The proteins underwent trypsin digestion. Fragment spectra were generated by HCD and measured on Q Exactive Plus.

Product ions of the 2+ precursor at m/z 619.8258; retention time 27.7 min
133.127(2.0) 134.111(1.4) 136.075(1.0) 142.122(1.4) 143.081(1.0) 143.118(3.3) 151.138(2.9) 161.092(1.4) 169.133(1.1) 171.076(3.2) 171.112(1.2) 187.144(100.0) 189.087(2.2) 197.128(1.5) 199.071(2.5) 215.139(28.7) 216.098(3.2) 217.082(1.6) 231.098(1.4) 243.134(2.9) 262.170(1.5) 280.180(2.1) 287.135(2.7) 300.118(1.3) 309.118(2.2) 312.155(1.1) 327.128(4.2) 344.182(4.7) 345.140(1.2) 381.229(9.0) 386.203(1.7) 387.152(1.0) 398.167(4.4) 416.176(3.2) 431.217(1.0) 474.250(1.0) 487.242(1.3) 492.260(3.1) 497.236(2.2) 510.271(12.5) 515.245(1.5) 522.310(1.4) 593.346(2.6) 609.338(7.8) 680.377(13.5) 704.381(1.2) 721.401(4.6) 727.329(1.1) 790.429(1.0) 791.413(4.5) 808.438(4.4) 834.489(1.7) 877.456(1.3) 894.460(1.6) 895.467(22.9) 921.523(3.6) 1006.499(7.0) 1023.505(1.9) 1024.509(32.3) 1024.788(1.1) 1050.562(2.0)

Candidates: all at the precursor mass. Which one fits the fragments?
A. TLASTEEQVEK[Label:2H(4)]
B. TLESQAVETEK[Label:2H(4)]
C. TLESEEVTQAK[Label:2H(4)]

It is B, TLESQAVETEK[Label:2H(4)].

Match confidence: near certain, 99%
Fragment annotation:
187.144 → a2
1024.509 → y9
215.139 → b2
895.467 → y8
680.377 → y6
510.271 → y4
381.229 → y3
609.338 → y5
1006.499 → y9-H2O
344.182 → b3
791.413 → y7-NH3
808.438 → y7
327.128 → int. ESQ-H2O
143.118 → int. AV-CO
416.176 → int. ESQA
216.098 → int. SQ
492.260 → y4-H2O
243.134 → int. LE
151.138 → y1
287.135 → int. SQA
199.071 → int. ES-H2O
189.087 → int. ES-CO
280.180 → y2
133.127 → y1-H2O
386.203 → int. SQAV
217.082 → int. ES
262.170 → y2-H2O
197.128 → b2-H2O
231.098 → int. ET
134.111 → y1-NH3
877.456 → y8-H2O
345.140 → int. ESQ
171.112 → int. AV
790.429 → y7-H2O
431.217 → b4